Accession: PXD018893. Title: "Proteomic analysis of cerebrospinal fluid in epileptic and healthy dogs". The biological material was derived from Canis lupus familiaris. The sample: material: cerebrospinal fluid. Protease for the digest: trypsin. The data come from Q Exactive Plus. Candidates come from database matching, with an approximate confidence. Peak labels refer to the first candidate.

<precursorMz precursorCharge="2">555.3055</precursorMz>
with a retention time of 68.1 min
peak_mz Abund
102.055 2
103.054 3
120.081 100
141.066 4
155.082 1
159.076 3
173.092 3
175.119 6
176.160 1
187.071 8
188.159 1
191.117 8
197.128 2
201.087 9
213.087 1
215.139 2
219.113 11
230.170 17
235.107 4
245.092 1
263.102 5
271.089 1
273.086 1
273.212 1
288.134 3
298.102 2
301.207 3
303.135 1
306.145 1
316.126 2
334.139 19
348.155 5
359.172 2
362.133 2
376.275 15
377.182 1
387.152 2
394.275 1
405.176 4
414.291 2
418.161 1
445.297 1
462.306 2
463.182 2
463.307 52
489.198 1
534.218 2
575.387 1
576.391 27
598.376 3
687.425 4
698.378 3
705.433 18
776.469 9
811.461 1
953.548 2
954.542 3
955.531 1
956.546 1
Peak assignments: 376.28 -> y1 +K(+229.16) | 463.31 -> y2 +S | 576.39 -> y3 +I | 705.43 -> y4 +E | 776.47 -> y5 +A | 187.07 -> b2 +AD | 334.14 -> b3 +F | 405.18 -> b4 +A | 534.22 -> b5 +E | 445.30 -> y2-18 | 687.43 -> y4-18 | 316.13 -> b3-18 | 159.08 -> a2 | 306.15 -> a3 | 377.18 -> a4 | 173.09 -> int AE-28 | 191.12 -> int FA-28 | 201.09 -> int AE | 219.11 -> int FA | 235.11 -> int DF-28 | 263.10 -> int DF | 348.16 -> int FAE | 463.18 -> int DFAE | 102.06 -> imm E | 120.08 -> imm F | 230.17 -> cleaved tag
Peptide call: ADFAEISK(+229.16), high, 99%
Modified residues: a TMT 6/10/11-plex tag on K8
Mass error: -0.3 ppm
Matched intensity: 84%
Bond coverage: 6 of 7
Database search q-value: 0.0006
Protein match: Albumin (ALB, P49822)
Position in protein: 250-257
Taxon: Canis lupus
Precursor neutral mass: 1108.596 Da